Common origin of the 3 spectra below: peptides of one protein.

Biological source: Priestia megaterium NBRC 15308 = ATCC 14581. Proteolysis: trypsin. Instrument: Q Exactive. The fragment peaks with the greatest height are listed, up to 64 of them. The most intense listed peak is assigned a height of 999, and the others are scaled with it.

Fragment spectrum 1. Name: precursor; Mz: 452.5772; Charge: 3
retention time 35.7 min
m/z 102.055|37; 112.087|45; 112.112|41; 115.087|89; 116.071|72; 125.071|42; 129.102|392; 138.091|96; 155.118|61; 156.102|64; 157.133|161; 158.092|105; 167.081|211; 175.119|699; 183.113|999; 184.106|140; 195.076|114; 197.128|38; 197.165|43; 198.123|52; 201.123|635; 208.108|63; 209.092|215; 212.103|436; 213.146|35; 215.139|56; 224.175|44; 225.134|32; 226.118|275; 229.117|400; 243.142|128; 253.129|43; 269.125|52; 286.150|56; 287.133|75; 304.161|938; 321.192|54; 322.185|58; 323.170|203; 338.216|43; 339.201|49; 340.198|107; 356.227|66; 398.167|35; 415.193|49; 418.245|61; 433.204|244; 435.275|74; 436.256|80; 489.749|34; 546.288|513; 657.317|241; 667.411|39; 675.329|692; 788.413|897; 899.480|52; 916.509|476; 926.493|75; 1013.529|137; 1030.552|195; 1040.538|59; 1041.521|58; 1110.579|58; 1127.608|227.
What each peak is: y1 at 175.119, y2 at 304.161, y3 at 433.204, y4 at 546.288, y5 at 675.329, y6 at 788.413, y7 at 916.509, y8 at 1030.552, y9 at 1127.608, b2 at 229.117, y1-NH3 at 158.092, y2-H2O at 286.150, y2-NH3 at 287.133, y3-H2O at 415.193, y5-H2O at 657.317, y7-NH3 at 899.480, y8-NH3 at 1013.529, y9-NH3 at 1110.579, a2 at 201.123, internal PN-CO at 184.106, internal PN at 212.103, internal PNK at 340.198, internal NKL at 356.227, Imm-E at 102.055, Imm-R-NH3 at 112.087
Candidate peptides: {"IDPNKLELEER": 0.99}

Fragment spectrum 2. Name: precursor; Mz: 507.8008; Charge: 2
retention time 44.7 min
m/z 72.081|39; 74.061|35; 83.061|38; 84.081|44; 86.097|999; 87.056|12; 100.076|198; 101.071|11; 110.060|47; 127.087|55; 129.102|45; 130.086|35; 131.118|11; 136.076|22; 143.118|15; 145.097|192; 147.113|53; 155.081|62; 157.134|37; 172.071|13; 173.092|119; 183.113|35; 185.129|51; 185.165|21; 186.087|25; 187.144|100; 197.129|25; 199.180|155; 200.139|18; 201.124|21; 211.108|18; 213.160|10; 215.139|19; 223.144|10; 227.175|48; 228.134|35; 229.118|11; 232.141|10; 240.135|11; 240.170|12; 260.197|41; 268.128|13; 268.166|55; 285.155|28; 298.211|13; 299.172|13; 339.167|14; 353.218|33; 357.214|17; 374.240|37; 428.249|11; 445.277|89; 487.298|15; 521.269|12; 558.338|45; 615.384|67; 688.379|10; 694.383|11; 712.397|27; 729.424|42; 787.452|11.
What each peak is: y1 at 147.113, y2 at 260.197, y3 at 374.240, y4 at 445.277, y6 at 615.384, y7 at 729.424, b2 at 173.092, y1-H2O at 129.102, y1-NH3 at 130.086, y3-NH3 at 357.214, y4-NH3 at 428.249, y7-NH3 at 712.397, b2-H2O at 155.081, b3-H2O at 268.166, a2 at 145.097, internal LA-CO at 157.134, internal NG at 172.071, internal LA at 185.129, internal AN at 186.087, internal TL-CO at 187.144, internal TL-H2O at 197.129, internal LN-CO at 200.139, internal TL at 215.139, internal LN at 228.134, internal LNG at 285.155, internal LAN at 299.172, Imm-T at 74.061, Imm-K-NH3 at 84.081, Imm-L/I at 86.097, Imm-N at 87.056
Candidate peptides: {"ATLNGLANLK": 0.99}

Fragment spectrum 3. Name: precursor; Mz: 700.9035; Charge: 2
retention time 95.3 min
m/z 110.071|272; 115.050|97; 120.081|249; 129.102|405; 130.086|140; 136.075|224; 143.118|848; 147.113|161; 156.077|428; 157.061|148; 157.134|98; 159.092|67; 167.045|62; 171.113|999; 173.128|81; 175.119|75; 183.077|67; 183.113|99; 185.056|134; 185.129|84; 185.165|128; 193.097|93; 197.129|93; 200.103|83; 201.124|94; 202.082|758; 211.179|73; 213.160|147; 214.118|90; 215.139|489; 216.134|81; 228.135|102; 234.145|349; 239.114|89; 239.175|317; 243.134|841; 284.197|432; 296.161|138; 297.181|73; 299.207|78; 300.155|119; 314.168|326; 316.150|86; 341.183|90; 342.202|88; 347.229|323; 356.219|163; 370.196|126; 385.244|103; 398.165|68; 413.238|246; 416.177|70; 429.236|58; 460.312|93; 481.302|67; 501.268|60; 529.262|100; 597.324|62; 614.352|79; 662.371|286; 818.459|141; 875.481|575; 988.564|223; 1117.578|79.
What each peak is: y1 at 147.113, y2 at 234.145, y3 at 347.229, y4 at 460.312, y6 at 662.371, y8 at 818.459, y9 at 875.481, y10 at 988.564, b2 at 171.113, b3 at 284.197, b4 at 413.238, y1-H2O at 129.102, y1-NH3 at 130.086, y2-H2O at 216.134, y9-H2O++ at 429.236, a2 at 143.118, a4 at 385.244, internal GGV at 214.118, internal LGG at 228.135, internal ELG at 300.155, internal SDI at 316.150, internal VLE at 342.202, internal LEL at 356.219
Candidate peptides: {"AVLELGGVSDILSK": 0.99}

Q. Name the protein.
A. Small ribosomal subunit protein uS5 (rpsE, A0A0B6AGQ3).

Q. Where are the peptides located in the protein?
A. IDPNKLELEER (4-14), AVLELGGVSDILSK (113-126), ATLNGLANLK (139-148).

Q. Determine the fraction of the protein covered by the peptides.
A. Out of 166 residues, 35; that is 21%.